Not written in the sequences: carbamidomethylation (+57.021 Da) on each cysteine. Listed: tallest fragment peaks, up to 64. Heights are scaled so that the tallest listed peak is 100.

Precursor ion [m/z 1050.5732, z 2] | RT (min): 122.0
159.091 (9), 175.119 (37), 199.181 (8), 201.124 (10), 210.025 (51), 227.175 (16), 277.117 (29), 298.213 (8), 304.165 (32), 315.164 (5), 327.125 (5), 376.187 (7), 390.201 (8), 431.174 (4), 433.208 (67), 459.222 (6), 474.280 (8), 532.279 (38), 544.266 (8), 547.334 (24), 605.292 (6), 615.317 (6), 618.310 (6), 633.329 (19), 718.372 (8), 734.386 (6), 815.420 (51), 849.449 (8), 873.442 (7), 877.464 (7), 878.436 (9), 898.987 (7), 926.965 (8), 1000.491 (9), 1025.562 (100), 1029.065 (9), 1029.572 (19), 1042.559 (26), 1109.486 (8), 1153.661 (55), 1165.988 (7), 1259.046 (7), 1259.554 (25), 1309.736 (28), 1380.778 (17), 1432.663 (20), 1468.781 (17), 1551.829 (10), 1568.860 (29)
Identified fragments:
- y1 +R, 175.119
- y6, 718.372
- y7 +P, 815.420
- y9 +PI, 1025.562
- y10 +K, 1153.661
- y12 +GV, 1309.736
- y13 +A, 1380.778
- y15 +TS, 1568.860
- y17++ +EV, 898.987
- b2 +(+43.01)-LF, 304.165
- b3 +E, 433.208
- b4 +V, 532.279
- b5 +T, 633.329
- y15-NH3, 1551.829
- b5-H2O, 615.317
- int(VT), 201.124
- int(FE), 277.117
- int(SAGV), 315.164
- int(FEV), 376.187
Call: (+43.01)-LFEVTSAGVKPIPSLVEDR, probability 0.90
PTMs: carbamylation on the N-terminus; Intensity explained: 61%; Bond coverage: 11 of 18; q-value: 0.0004; Order taken from the database: L1-F2, G8-V9, P11-I12, S14-D18

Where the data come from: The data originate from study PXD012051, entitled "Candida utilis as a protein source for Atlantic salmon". Sample from Salmo salar. Recorded for this sample: material: blood plasma. The proteins had been digested by trypsin. Run on Q Exactive.